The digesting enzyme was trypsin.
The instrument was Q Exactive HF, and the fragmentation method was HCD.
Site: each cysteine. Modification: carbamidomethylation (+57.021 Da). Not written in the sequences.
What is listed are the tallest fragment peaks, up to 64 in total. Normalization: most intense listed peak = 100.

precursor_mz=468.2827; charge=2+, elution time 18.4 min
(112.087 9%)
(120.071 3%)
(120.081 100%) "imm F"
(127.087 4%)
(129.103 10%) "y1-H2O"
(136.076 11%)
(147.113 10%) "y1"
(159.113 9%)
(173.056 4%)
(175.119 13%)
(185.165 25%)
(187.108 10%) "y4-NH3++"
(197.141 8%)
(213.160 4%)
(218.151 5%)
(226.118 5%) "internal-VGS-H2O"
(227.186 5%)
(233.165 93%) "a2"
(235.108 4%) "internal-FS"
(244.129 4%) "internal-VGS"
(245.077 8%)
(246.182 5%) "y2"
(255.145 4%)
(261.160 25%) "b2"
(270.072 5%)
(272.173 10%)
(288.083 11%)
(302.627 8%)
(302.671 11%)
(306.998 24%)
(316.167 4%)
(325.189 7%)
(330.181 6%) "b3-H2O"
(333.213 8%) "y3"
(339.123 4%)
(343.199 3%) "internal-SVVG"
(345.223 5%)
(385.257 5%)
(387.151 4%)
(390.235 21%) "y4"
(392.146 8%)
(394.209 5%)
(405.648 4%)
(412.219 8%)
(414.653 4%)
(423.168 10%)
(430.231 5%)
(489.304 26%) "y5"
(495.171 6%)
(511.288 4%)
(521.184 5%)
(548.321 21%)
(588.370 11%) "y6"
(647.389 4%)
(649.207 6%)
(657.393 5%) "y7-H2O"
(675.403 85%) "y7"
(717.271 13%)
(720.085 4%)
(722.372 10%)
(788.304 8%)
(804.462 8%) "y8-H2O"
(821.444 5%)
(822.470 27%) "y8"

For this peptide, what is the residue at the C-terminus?
K (lysine).

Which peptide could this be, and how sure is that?
IFSVVGSVK [high, 99%]

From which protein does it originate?
HTH La-type RNA-binding domain-containing protein (LOC100831659, I1I957), residues 207 to 215.

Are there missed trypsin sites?
There are none.